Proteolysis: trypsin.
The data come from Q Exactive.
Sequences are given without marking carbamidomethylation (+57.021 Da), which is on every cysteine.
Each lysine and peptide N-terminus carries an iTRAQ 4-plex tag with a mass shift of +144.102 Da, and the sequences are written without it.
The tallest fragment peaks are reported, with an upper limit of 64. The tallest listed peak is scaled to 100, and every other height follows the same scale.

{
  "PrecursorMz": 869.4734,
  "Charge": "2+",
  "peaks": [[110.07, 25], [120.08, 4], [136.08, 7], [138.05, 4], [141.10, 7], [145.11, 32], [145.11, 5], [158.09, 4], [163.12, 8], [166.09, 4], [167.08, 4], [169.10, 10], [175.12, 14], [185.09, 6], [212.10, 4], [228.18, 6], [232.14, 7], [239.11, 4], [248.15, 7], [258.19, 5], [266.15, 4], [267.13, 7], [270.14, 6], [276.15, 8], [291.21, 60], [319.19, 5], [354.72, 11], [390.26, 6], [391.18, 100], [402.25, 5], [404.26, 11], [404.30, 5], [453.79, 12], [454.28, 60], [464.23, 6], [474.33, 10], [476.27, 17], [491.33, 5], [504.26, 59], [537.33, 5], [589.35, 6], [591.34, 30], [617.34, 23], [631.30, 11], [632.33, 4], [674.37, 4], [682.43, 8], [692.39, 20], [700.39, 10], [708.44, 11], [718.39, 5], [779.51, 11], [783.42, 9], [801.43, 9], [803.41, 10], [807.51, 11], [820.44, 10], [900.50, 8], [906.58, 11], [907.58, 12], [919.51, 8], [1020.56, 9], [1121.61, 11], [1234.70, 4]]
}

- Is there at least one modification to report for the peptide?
  No.

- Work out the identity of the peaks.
  y_1	291.21
y_2	454.28
y_3	591.34
y_4	692.39
y_5	820.44
y_6	919.51
y_7	1020.56
y_8	1121.61
y_9	1234.70
b_1	276.15
b_2	391.18
b_3	504.26
b_4	617.34
b_5	718.39
y_4-H2O	674.37
y_5-NH3	803.41
b_5-H2O	700.39
b_6-H2O	801.43
b_7-H2O	900.50
a_1	248.15
a_3	476.27
a_4	589.35
int. TH	239.11
immonium H	110.07
immonium Y	136.08
tag ion	145.11

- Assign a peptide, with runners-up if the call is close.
  MDLLTTVQTHYK, 0.99

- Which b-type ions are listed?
  b1, b2, b3, b4 and b5.

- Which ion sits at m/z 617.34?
  m/z 617.34: b_4, the first 4 residues (MDLL), charge 1+.